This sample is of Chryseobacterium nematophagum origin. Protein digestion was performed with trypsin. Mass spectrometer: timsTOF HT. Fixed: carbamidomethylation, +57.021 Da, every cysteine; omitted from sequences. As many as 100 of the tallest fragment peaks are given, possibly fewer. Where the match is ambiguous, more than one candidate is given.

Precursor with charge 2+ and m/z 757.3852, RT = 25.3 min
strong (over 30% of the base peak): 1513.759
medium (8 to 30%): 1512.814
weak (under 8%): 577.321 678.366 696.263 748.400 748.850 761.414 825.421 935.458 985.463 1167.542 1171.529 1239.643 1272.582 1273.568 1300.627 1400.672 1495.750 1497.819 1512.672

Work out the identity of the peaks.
{"577.321": "y5", "678.366": "y6", "825.421": "y7", "985.463": "y8", "1171.529": "y10", "1272.582": "y11", "1400.672": "y12", "1167.542": "b10", "1513.759": "prec"}

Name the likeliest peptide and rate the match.
LKTGECFTTQ[Deamidated]TVK [strong, 95%]

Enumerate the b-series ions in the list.
b10.

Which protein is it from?
Gliding motility-associated C-terminal domain-containing protein (D1631_02075, A0A3M7TD60), residues 517 to 529 (shared; other genes: 1).